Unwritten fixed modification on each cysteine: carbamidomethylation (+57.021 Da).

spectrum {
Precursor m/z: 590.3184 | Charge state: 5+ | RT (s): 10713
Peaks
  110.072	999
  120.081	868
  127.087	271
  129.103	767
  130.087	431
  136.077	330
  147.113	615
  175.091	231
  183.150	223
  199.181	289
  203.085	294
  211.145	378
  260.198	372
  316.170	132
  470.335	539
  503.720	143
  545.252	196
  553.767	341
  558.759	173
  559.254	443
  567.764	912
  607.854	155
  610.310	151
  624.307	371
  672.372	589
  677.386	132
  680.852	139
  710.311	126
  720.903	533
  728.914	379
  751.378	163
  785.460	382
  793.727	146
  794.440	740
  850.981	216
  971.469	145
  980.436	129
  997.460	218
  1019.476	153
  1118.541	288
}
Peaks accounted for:
147.113 y1
260.198 y2
470.335 y4
677.386 y11^2+
720.903 y12^2+
794.440 y13^2+
850.981 y14^2+
997.460 b9
567.764 b10^2+
624.307 b11^2+
680.852 b12^2+
793.727 b20^3+
129.103 y1-H2O
130.087 y1-NH3
980.436 b9-NH3
558.759 b10-H2O^2+
559.254 b10-NH3^2+
183.150 internal PL-CO
211.145 internal PL
110.072 Imm-H
120.081 Imm-F
Leading candidate: KSDVEDHSVHLLFSANRWEQVPLIK
Match confidence: strong
Modifications: none
Theoretical neutral mass: 2946.5352 Da
Bonds covered: 10 of 24
Observed mass: 2946.556 Da

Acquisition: Sample origin: Homo sapiens. Conditions of this sample: material: cell line; strain: IOSE397. Protease used: trypsin. Note that fragmentation was by HCD.